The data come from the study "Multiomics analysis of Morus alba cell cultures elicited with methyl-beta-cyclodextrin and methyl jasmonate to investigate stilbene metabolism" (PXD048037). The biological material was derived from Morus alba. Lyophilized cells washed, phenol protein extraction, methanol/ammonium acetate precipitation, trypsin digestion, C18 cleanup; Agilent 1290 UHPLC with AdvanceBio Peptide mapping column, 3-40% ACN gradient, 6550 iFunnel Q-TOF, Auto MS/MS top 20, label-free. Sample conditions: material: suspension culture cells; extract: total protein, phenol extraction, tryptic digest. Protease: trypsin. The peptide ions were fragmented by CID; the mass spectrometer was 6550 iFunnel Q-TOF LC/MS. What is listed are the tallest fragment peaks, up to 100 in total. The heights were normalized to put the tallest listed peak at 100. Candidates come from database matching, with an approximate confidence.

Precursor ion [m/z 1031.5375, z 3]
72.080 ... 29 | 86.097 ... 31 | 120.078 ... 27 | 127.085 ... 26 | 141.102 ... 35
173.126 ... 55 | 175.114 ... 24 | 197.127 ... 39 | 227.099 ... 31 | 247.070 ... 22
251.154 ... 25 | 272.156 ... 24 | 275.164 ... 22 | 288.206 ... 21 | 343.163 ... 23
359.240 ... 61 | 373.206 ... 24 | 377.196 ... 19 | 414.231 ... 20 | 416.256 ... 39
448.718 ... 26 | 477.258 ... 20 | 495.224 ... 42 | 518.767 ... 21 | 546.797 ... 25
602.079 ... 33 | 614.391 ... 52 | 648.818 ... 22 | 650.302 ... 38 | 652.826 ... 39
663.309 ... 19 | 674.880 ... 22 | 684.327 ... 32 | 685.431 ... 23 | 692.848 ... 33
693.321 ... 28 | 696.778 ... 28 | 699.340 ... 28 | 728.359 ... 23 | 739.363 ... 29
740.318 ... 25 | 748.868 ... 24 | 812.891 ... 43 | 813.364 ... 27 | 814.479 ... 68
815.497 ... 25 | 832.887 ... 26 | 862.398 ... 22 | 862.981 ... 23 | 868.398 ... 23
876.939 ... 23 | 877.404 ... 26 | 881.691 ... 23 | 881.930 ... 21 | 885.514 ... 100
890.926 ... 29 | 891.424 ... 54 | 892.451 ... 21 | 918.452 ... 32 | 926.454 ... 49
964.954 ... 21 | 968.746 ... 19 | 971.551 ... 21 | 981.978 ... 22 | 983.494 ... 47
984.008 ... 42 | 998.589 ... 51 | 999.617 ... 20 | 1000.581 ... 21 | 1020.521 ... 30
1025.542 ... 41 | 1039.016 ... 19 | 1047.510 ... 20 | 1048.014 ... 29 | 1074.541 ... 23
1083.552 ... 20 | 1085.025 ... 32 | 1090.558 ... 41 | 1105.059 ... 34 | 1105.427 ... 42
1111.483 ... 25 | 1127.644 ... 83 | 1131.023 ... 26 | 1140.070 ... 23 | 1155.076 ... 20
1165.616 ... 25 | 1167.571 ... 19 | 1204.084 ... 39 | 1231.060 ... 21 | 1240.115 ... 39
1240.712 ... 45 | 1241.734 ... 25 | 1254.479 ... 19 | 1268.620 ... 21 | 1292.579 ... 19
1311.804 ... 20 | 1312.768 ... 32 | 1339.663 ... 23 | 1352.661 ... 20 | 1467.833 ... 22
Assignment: VTATPHLGASTMEAQEGVAIEIAEAVVGALR as its M+1 isotope
Conf.: 85%
Other contenders: none in contention
Explained intensity: 41% | Bond coverage: 18 of 30 | Protein match: D-3-phosphoglycerate dehydrogenase (L484_027470, W9RY65) | Position in protein: 151-181 | Neutral mass: 3091.591 Da (M+1 peak) | Stretches of unproven order: V1-A3, P5-T11, Q15-E16, G17-V18, L30-R31
Identified fragments:
  885.514 y9
  1127.644 y11
  814.479 y8
  359.240 y3
  173.126 a2
  891.424 b18^2 13C
  614.391 y6
  998.589 y10
  926.454 b19^2
  1240.712 y12
  812.891 b16^2
  1025.542 parent-17^3
  416.256 y4
  1204.084 b24^2
  684.327 b14^2
  86.097 immonium L/I
  72.080 immonium V
  890.926 b18^2
  739.363 b15-18^2
  1048.014 b21^2 13C
  832.887 b17-17^2
  272.156 b3
  373.206 b4
  685.431 y7
  862.981 y17^2
  1467.833 y15
  648.818 b13^2
  881.930 b18-18^2
  288.206 y2
  518.767 b11^2
  1047.510 b21^2
  1167.571 b12
  1039.016 b21-17^2